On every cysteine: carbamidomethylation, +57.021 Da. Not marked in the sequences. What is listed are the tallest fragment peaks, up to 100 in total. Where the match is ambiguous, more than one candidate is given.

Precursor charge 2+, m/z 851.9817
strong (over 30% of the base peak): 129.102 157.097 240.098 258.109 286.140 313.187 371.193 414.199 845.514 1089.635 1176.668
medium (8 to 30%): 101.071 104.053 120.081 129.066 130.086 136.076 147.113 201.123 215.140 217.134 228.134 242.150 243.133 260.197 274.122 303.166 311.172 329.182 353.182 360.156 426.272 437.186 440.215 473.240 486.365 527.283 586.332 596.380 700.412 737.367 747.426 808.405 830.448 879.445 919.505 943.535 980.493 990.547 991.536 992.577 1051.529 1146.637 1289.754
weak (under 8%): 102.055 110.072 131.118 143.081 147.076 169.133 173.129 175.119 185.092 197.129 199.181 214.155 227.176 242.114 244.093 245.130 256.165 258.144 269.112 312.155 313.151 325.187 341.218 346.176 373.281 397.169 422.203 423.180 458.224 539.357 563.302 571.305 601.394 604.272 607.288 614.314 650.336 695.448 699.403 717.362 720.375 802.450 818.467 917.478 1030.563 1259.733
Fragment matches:
y1 +K 147.11
y2 +L 260.20
y3 +L 373.28
y4 +L 486.37
y5 +D 601.39
y7 +PF 845.51
y8 +F 992.58
y9 +P 1089.64
y10 +S 1176.67
y11 +L 1289.75
b1 +(carb)-I 157.10
b2 +E 286.14
b3 +Q 414.20
b4 +L 527.28
b5 +S 614.31
y1-17 130.09
b3-17 397.17
a1 129.10
a2 258.14
int(LS-28) 173.13
int(SP) 185.09
int(LL-28) 199.18
int(LS) 201.12
int(QL-28) 214.16
int(PF-28) 217.13
int(LL) 227.18
int(EQ-18) 240.10
int(QL) 242.15
int(PF) 245.13
int(EQ) 258.11
int(QLS-18) 311.17
int(QLS) 329.18
int(EQL-18) 353.18
int(PFD) 360.16
int(EQL) 371.19
int(EQLS) 458.22
int(PFDL) 473.24
int(PFPFDL) 717.36
immonium Q 101.07
immonium E 102.06
immonium F 120.08
Potential peptides:
- (carb)-IEQLSPFPFDLLLK	very likely
Modified residues: carbamylation on the N-terminus | Formula: C82H127N17O22 | Share of listed intensity explained: 63% | Cleavages seen: 12 of 13 | Taxon: Homo sapiens | Stretches of unproven order: P8-F9

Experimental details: Biological source: Homo sapiens. Sample details: material: cell line; strain: SNU119. Protease used: trypsin. Acquired with HCD fragmentation.